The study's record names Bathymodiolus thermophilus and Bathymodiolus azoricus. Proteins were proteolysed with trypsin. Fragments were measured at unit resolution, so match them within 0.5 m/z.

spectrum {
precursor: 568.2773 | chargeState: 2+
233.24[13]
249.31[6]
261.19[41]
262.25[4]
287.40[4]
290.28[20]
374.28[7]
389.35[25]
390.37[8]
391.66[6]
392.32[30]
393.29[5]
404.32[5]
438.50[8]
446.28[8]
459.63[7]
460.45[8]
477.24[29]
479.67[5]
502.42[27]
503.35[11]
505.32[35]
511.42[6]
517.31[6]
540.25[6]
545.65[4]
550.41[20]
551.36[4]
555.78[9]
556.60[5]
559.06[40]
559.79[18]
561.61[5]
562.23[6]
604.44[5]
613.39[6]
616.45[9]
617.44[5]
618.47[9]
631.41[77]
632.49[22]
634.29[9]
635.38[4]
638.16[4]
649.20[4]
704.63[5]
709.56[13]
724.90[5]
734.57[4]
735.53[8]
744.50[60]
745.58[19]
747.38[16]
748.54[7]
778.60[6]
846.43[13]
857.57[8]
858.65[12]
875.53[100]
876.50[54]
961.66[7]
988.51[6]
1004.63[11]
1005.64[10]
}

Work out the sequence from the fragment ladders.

Converting the precursor at m/z 568.2773 (2+) to neutral mass gives 1134.540 Da.

Stepping through the y ions from the C-terminus, beginning from water plus a proton (19.018):
y2 290.28: +271.26 = possibly D + R
y3 389.35: +99.07 = V
y4 502.42: +113.07 = L/I
y5 631.41: +128.99 = E
y6 744.50: +113.09 = L/I
y7 875.53: +131.03 = M
y8 1004.63: +129.10 = E
End of the y ladder to MH+: 130.92 = M

b series, reading in from the N-terminus, initial value a proton (1.007):
b2 261.19: +260.18 = possibly E + M, or F + L/I, or L/I + M(+15.99), or P + Y
b3 392.32: +131.13 = M
b4 505.32: +113.00 = L/I
b5 634.29: +128.97 = E
b6 747.38: +113.09 = L/I
b7 846.43: +99.05 = V
b8 961.66: +115.23 = D
MH+ less water exceeds the last b ion by 155.88, corresponding to R

The match is the peptide MEMIELVDR. Its calculated mass is 1134.541 Da. The mass differences alone cannot distinguish L from I.

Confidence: confident, 99%
Annotation: 233.24 (a2), 261.19 (b2), 290.28 (y2), 374.28 (b3-H2O), 389.35 (y3), 390.37 (y3 M+1), 392.32 (b3), 393.29 (b3 M+1), 438.50 (y7^2), 502.42 (y4), 503.35 (y4 M+1), 505.32 (b4), 559.06 (precursor-H2O^2), 613.39 (y5-H2O), 631.41 (y5), 632.49 (y5 M+1), 634.29 (b5), 635.38 (b5 M+1), 744.50 (y6), 745.58 (y6 M+1), 747.38 (b6), 748.54 (b6 M+1), 846.43 (b7), 857.57 (y7-H2O), 875.53 (y7), 876.50 (y7 M+1), 961.66 (b8), 1004.63 (y8)